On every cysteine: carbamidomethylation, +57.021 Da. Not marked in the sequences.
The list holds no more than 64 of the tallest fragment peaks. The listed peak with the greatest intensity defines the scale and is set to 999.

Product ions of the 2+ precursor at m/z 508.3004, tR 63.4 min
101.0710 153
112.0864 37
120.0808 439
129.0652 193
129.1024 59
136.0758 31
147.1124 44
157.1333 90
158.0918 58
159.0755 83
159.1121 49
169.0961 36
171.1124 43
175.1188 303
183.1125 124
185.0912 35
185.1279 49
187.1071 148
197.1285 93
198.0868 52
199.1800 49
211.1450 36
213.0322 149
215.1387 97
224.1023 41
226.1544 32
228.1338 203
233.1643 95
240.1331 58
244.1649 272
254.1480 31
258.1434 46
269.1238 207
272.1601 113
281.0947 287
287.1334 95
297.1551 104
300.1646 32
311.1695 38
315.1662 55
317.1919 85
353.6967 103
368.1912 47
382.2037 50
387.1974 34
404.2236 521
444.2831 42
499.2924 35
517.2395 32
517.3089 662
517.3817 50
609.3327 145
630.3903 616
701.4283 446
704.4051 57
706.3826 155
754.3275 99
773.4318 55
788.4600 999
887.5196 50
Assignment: GAVSALLSAAR [confident]
Mods: none
Error: +4.0 ppm
Backbone bonds with an ion: 8 of 10
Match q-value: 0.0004
Precursor neutral mass: 1014.586 Da
Order taken from the database: G1-A2
Fragment ions: y1 +R at 175.12, y3 +AA at 317.19, y4 +S at 404.22, y5 +L at 517.31, y6 +L at 630.39, y7 +A at 701.43, y8 +S at 788.46, y9 +V at 887.52, b2 +GA at 129.07, b3 +V at 228.13, b4 +S at 315.17, b6 +AL at 499.29, y1-NH3 at 158.09, y3-NH3 at 300.16, y4-NH3 at 387.20, b4-H2O at 297.16, b5-H2O at 368.19, a2 at 101.07, AL-CO internal at 157.13, SA internal at 159.08, VS-CO internal at 159.11, VS-H2O internal at 169.10, AV internal at 171.11, AL internal at 185.13, VS internal at 187.11, AVS-H2O internal at 240.13, SAL-H2O internal at 254.15, AVS internal at 258.14, SAL internal at 272.16, imm. R-NH3 at 112.09

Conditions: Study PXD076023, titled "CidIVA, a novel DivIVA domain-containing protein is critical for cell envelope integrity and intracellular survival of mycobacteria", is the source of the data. Cleaved with trypsin. Instrument used: orbitrap. Fragmentation used: HCD.